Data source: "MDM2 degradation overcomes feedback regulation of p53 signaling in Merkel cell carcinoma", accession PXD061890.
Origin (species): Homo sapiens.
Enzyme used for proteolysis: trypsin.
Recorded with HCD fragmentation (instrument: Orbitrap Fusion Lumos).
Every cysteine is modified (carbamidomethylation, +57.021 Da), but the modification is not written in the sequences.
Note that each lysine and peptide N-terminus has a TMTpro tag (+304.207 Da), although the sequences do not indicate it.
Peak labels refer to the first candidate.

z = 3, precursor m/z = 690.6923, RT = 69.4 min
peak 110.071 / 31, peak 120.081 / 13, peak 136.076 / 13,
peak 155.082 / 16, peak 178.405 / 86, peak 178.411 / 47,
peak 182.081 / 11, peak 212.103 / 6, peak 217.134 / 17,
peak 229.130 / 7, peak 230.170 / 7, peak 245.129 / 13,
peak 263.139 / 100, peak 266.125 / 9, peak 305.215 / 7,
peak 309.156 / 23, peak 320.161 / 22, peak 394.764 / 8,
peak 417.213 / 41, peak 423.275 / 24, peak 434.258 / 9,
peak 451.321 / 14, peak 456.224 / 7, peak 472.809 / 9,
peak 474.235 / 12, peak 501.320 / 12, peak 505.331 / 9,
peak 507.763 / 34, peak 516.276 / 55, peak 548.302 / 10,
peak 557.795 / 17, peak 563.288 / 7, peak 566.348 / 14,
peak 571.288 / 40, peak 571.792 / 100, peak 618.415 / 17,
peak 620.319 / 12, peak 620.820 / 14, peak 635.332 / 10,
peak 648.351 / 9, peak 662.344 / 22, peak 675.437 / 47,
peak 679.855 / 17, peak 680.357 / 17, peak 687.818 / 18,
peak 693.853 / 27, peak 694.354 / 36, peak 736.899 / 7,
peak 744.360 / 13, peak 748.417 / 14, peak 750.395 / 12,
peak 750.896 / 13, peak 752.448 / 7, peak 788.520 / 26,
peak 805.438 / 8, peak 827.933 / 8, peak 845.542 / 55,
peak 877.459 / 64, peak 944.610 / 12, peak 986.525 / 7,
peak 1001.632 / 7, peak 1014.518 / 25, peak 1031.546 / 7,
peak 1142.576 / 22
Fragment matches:
ion	m/z
b8++	571.79
y2	263.14
b6	877.46
y4	417.21
y6	571.29
b10++ M+1	694.35
b7++	507.76
Imm-H	110.07
b10++	693.85
b7	1014.52
internal PGPG	309.16
b8	1142.58
y3	320.16
internal PG	155.08
b9++ M+1	620.82
b5	748.42
b11++ M+1	750.90
Imm-F	120.08
y2-H2O	245.13
b11++	750.40
y5	474.24
b9++	620.32
b3	548.30
b4	635.33
internal HQ	266.13
b1	434.26
a7	986.53
whole tag	305.22
internal GPG	212.10
Best match: EGGSLEHQPFLPGPGPF [firm]
Modified residues: only the fixed ones
Molecular formula: C90[13C]7H141N21[15N]2O27
Theoretical neutral mass: 2069.0543 Da
Share of listed intensity explained: 53%
Cleavages seen: 14 of 16
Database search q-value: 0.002
Specificity: one end was not made by the enzyme
Residues whose order the peaks leave open: P16-F17